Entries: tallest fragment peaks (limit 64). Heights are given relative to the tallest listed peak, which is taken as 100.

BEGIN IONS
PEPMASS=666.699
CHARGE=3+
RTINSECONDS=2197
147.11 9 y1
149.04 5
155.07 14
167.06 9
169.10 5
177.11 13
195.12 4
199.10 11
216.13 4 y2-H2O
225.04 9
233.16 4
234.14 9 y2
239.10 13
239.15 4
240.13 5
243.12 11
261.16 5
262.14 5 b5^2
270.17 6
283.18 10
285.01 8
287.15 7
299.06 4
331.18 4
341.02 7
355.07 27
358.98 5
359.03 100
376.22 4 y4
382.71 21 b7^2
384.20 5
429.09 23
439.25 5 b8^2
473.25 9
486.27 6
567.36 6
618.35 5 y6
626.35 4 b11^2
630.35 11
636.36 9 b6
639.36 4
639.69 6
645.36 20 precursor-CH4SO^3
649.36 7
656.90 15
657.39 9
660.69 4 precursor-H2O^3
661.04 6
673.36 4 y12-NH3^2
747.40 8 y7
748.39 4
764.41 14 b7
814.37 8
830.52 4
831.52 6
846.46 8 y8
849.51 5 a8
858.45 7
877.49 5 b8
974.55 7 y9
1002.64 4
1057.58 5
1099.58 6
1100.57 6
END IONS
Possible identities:
1. ARAHSIQIM[+15.9949]KVEEIAASK (confidence 0.99)
PTMs: oxidation on M9 | Formula: C85H148N26O27S | Matched intensity: 25% | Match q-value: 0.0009 | Protein's organism: Homo sapiens | Measured neutral mass: 1997.075 Da | Residues the ladder does not order: A1-S5, E13-I14

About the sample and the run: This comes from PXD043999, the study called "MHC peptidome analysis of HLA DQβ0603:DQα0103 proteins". Species: Homo sapiens. HLA class II DQB1*06:03:DQA1*01:03 proteins were purified from two EBV-transformed B cell lines and their bound peptides were identified by LC-MS/MS. The question is which HLA class I derived peptides are presented, in a line strongly reactive to a patient serum versus a weakly reactive one. Conditions of this sample: material: EBV-transformed B cell line, HLA-DQ peptidome. Enzyme field: none; sample not digested. Acquisition details: instrument Q Exactive, fragmentation HCD.